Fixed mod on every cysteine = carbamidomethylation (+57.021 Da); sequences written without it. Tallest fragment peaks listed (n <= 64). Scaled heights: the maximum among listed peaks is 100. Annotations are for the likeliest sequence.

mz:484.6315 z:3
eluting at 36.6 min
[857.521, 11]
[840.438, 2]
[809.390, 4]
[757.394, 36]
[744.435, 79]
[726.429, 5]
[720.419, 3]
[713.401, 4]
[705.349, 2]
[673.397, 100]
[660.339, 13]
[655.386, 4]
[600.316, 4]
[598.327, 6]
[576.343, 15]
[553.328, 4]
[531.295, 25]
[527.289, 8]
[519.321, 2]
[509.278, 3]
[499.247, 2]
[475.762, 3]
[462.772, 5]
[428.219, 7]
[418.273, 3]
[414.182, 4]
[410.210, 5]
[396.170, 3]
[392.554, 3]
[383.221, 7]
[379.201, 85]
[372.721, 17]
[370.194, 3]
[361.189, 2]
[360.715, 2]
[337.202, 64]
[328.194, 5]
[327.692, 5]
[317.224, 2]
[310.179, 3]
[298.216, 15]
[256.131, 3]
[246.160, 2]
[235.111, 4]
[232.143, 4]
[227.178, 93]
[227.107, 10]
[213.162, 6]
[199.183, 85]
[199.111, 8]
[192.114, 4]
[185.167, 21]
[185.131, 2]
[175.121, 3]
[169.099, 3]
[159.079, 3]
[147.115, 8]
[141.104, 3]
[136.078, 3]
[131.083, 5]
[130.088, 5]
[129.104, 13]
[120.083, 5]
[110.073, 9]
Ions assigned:
immonium H 110.073
y1 147.115
precursor^2+ 726.429
y1-NH3 130.088
y6 600.316
y7 713.401
b8-NH3^2+ 418.273
Suggested sequence: VKLTSPIISTHAGK
Reliability: 60%
Observed mass: 1450.873 Da

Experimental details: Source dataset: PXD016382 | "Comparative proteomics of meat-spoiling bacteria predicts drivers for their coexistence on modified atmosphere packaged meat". Sample details: material: bacterial cells; medium: meat simulation medium; time: exponential growth phase. Proteins were subjected to digestion with trypsin. Measured on Q Exactive HF-X (HCD).